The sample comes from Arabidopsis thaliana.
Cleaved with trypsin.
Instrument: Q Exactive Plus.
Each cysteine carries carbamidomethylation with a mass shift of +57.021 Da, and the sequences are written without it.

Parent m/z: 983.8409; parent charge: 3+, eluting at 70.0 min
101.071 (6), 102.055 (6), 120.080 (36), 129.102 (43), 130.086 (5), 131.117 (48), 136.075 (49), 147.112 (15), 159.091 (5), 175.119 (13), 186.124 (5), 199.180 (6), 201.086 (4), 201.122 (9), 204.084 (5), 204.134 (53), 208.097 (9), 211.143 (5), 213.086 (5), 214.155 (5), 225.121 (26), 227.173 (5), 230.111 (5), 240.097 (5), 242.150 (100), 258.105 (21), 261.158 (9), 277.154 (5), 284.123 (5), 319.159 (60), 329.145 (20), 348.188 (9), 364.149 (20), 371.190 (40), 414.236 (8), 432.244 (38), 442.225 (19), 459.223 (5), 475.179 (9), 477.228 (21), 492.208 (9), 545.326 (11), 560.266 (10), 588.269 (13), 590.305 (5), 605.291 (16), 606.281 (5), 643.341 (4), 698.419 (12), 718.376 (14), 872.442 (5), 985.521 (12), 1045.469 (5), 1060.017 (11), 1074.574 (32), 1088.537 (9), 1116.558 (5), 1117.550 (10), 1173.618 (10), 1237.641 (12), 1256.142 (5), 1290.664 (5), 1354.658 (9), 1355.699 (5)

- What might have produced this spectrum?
  1. IQEAYLIFQDFSEKYPMTSLILN(deam)GK 0.99

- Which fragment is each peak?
  101.071 [imm Q], 102.055 [imm E], 120.080 [imm F], 129.102 [y1-H2O], 130.086 [y1-NH3], 136.075 [imm Y], 147.112 [y1], 186.124 [y2-H2O], 199.180 [internal-LI-CO], 201.086 [internal-EA], 201.122 [internal-SL], 204.134 [y2], 214.155 [a2], 225.121 [b2-NH3], 227.173 [internal-LI], 230.111 [internal-QE-CO], 240.097 [internal-QE-H2O], 242.150 [b2], 258.105 [internal-QE], 261.158 [internal-IF], 277.154 [internal-YL], 319.159 [y3], 329.145 [internal-QEA], 348.188 [internal-AYL], 364.149 [internal-EAY], 371.190 [b3], 432.244 [y4], 442.225 [b4], 477.228 [internal-EAYL], 492.208 [internal-QEAY], 545.326 [y5], 588.269 [b5-NH3], 605.291 [b5], 643.341 [internal-PMTSLI], 718.376 [b6], 1060.017 [y18(2+)], 1074.574 [y10], 1116.558 [y19(2+)], 1237.641 [y11], 1354.658 [y23(2+)]

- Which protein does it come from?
  Coatomer subunit epsilon-1 (At1g30630, Q9SA78), residues 188 to 212.

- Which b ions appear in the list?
  b2, b3, b4, b5 and b6.

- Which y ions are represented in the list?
  y1, y2, y3, y4, y5, y10, y11, y18, y19 and y23.